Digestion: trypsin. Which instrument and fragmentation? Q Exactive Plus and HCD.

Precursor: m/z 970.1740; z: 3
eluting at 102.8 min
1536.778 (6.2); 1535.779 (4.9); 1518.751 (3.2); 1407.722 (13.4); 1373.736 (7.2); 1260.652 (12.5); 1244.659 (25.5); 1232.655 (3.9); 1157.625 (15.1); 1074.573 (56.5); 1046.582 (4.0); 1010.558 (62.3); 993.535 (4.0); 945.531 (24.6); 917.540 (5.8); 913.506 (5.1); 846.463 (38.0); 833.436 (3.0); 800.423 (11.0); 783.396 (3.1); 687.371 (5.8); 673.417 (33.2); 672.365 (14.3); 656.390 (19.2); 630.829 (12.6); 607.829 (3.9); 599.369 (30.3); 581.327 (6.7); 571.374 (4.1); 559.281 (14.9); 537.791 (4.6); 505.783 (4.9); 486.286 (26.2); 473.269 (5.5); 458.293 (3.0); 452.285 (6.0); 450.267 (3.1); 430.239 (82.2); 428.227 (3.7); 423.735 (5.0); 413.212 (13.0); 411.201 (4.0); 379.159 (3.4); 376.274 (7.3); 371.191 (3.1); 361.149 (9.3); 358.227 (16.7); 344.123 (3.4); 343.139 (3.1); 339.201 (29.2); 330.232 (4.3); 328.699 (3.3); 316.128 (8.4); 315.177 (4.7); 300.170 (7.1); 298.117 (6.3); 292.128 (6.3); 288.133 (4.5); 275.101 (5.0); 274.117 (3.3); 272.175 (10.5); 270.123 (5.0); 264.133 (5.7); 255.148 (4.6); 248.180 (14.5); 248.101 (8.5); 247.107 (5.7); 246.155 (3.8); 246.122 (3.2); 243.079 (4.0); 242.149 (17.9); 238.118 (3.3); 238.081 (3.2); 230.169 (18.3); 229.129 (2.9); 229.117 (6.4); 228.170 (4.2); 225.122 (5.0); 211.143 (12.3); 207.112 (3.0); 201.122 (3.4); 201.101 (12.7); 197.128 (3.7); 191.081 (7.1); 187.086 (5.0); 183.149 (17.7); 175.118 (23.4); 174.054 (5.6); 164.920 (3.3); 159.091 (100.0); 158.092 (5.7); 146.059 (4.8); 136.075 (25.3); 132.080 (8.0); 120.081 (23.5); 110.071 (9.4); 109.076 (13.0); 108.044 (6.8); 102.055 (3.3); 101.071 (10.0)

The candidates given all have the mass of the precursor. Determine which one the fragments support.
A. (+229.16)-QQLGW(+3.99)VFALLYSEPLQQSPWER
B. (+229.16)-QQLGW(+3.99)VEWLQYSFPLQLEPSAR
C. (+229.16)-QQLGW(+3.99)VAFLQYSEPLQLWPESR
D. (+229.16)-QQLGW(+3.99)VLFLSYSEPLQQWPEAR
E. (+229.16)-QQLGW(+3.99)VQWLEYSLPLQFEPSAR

B, (+229.16)-QQLGW(+3.99)VEWLQYSFPLQLEPSAR. b and y ions matched in the spectrum: 7 for A, 22 for B, 7 for C, 8 for D and 14 for E.

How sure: strong, 90%
Labelled peaks: {"Imm-Q": 101.071, "Imm-E": 102.055, "Imm-F": 120.081, "Imm-Y": 136.075, "y1-NH3": 158.092, "Imm-W": 159.091, "y1": 175.118, "int. PL-CO": 183.149, "int. VE-CO": 201.122, "y4-NH3++": 207.112, "int. PL": 211.143, "int. VE": 229.117, "y2-NH3": 229.129, "cleaved tag": 230.169, "int. QL": 242.149, "y2": 246.155, "int. GW(+3.99)": 248.101, "int. QY-CO": 264.133, "int. WL-CO": 272.175, "int. EW-CO": 288.133, "int. QY": 292.128, "int. EW-H2O": 298.117, "int. WL": 300.170, "y3-H2O": 315.177, "int. EW": 316.128, "a1": 330.232, "int. PLQ": 339.201, "b1": 358.227, "int. QYS-H2O": 361.149, "int. QLE": 371.191, "int. QYS": 379.159, "y4-NH3": 413.212, "int. WLQ": 428.227, "y4": 430.239, "int. PLQL": 452.285, "a2": 458.293, "b2": 486.286, "y9++": 505.783, "y5": 559.281, "a3": 571.374, "int. PLQLE": 581.327, "b3": 599.369, "b4": 656.390, "y6": 672.365, "y7-NH3": 783.396, "y7": 800.423, "b5": 846.463, "y8": 913.506, "a6": 917.540, "b6": 945.531, "y9-NH3": 993.535, "y9": 1010.558, "a7": 1046.582, "b7": 1074.573, "y10": 1157.625, "a8": 1232.655, "y11": 1244.659, "b8": 1260.652, "b9": 1373.736, "y12": 1407.722, "y13-NH3": 1518.751, "y13": 1535.779, "y13 isotope": 1536.778}